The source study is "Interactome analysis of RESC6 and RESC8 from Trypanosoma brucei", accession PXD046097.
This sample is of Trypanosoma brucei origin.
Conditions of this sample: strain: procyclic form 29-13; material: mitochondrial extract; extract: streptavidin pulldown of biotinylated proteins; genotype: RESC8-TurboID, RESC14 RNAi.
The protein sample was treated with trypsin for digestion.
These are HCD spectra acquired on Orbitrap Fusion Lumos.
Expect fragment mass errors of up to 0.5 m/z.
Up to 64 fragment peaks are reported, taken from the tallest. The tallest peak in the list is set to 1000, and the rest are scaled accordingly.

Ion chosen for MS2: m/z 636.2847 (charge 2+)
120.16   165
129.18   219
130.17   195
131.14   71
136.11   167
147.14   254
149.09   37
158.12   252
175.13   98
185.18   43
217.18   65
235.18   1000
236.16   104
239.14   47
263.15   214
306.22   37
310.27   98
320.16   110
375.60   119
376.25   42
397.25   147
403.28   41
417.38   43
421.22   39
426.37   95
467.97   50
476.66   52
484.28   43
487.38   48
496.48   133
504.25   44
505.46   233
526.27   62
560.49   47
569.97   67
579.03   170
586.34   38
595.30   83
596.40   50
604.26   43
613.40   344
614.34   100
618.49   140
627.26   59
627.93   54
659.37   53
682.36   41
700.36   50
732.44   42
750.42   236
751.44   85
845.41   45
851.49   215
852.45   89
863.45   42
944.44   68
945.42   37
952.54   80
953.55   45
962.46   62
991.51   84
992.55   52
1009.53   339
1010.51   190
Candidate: DFGTTHSESYK, secure, 99%
Formula: C55H78N14O21 | Error: +6.5 ppm | Cleavages seen: 10 of 10 | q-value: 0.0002 | From protein: STOP axonemal protein (Tb08.11J15.480, Q57YM5) | Residues: 216-226 | Organism: Trypanosoma brucei | Neutral mass: 1270.555 Da | Residues whose order the peaks leave open: none
Ion assignments: y1 (147.14); y2 (310.27); y3 (397.25); y4 (526.27); y5 (613.40); y6 (750.42); y7 (851.49); y7(2+) (426.37); y8 (952.54); y9 (1009.53); y9(2+) (505.46); y10(2+) (579.03); b2 (263.15); b3 (320.16); b4 (421.22); b6 (659.37); b9 (962.46); y1-H2O (129.18); y5-H2O (595.30); y6-H2O (732.44); y9-H2O (991.51); y9-H2O(2+) (496.48); b4-H2O (403.28); b5-H2O (504.25); b9-H2O (944.44); a2 (235.18); imm F (120.16); imm Y (136.11); y5 13C (614.34); y6 13C (751.44); y7 13C (852.45); b9-H2O 13C (945.42); y8 13C (953.55); y9 13C (1010.51)